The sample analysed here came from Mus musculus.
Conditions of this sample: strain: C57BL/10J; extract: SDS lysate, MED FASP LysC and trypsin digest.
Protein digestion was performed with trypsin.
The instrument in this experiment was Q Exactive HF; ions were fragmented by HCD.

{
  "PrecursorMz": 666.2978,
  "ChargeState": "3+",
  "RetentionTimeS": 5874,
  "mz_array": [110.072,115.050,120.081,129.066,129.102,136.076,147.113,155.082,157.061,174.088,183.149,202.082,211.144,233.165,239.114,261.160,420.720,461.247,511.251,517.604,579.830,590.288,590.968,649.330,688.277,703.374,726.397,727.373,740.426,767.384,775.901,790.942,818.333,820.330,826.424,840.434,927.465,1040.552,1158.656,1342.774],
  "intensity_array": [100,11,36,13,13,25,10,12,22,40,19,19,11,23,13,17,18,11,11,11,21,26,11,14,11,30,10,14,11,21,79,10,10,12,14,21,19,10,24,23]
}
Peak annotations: 820.330 = y6; 688.277 = y10++; 818.333 = y12++; 261.160 = b2; 233.165 = a2; 110.072 = H immonium; 120.081 = F immonium; 136.076 = Y immonium
Match: IFTPYFNYMHECFER
Confidence in the match: 90%
Error: +3.4 ppm | Share of listed intensity explained: 28% | Bond coverage: 4 of 14 | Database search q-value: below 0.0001 | Precursor neutral mass: 1995.872 Da | Order not shown by the fragments: I1-F2, P4-Y5, F6-M9, H10-R15